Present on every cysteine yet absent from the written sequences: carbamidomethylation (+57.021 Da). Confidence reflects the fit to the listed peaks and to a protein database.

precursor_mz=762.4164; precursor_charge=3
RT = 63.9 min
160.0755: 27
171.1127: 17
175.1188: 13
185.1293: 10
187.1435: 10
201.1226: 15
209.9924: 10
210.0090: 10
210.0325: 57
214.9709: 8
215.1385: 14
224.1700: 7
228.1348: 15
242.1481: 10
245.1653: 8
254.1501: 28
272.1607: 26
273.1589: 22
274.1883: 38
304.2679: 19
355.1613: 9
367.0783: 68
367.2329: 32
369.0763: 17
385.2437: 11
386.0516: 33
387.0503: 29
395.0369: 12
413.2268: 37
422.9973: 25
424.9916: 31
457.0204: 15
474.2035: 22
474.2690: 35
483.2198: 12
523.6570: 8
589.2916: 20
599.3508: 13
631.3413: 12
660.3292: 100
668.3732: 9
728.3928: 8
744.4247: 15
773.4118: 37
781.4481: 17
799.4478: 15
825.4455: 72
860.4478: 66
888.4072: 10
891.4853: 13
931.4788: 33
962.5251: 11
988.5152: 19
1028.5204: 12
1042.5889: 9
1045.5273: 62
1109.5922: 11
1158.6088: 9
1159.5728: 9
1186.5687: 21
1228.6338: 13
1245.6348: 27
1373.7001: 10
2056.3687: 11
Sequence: AVTLLETALQSLNASIADAEVR
Conf.: 0.99
Chemical formula: C98H169N27O35
Calculated monoisotopic mass: 2284.2274 Da
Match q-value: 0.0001
From protein: Tetratricopeptide repeat-containing protein (TGGT1_263150, A0A125YNK4)
Precursor neutral mass: 2284.227 Da
Residues the ladder does not order: A1-V2, L5-A8, A19-E20
Annotated peaks: b2 171.1127, y1 175.1188, internal AL 185.1293, internal TL-CO 187.1435, internal VT 201.1226, internal TL 215.1385, internal LN 228.1348, internal LQ 242.1481, b3-H2O 254.1501, b3 272.1607, y2 274.1883, b4-H2O 367.2329, b4 385.2437, y4 474.2690, y5 589.2916, y6 660.3292, y7 773.4118, b8-H2O 781.4481, b8 799.4478, y8 860.4478, y9 931.4788, y10 1045.5273, y11 1158.6088, y12 1245.6348, y13 1373.7001

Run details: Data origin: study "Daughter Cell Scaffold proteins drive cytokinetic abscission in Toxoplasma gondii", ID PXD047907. The sample originates from Toxoplasma gondii GT1. The study characterises Daughter Cell Scaffold proteins (DCS1, DCS2, PP2A-B2/DCS3) needed for cytokinetic abscission in Toxoplasma gondii tachyzoites. HA-tagged auxin-degradable strains and the parental Tir1 strain were used in anti-HA co-immunoprecipitations, with input and bound fractions analysed by mass spectrometry to find interacting partners. Protein cleavage by trypsin. The instrument used was Q Exactive.